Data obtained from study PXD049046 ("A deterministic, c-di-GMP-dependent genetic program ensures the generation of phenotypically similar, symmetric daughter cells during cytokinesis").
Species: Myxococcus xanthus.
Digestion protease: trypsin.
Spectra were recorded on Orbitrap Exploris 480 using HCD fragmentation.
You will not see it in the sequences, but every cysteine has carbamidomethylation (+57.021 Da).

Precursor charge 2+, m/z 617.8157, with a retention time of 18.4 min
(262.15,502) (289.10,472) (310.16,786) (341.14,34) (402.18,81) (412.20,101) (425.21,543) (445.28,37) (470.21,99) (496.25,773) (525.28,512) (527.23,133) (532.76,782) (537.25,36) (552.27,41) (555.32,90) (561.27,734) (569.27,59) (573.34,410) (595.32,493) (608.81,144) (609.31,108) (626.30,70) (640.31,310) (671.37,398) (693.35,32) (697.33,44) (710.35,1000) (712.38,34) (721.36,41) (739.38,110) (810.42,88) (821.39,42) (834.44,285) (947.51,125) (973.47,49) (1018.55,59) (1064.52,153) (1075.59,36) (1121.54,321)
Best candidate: LGK[Biotin]DVAYSR
Confidence in the match: 90%
PTMs: biotinylation on K3
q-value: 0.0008
Residues the ladder does not order: S8-R9
Matched peaks: 262.15: y(2); 412.20: internal-GK[Biotin]; 425.21: y(3); 470.21: internal-K[Biotin]D; 496.25: y(4); 525.28: b(3); 527.23: internal-GK[Biotin]D; 532.76: y(7)(2+); 552.27: y(8)-H2O(2+); 561.27: y(8)(2+); 569.27: internal-K[Biotin]DV; 595.32: y(5); 608.81: precursor-H2O(2+); 609.31: precursor-NH3(2+); 626.30: internal-GK[Biotin]DV; 640.31: b(4); 710.35: y(6); 739.38: b(5); 810.42: b(6); 1064.52: y(7); 1121.54: y(8)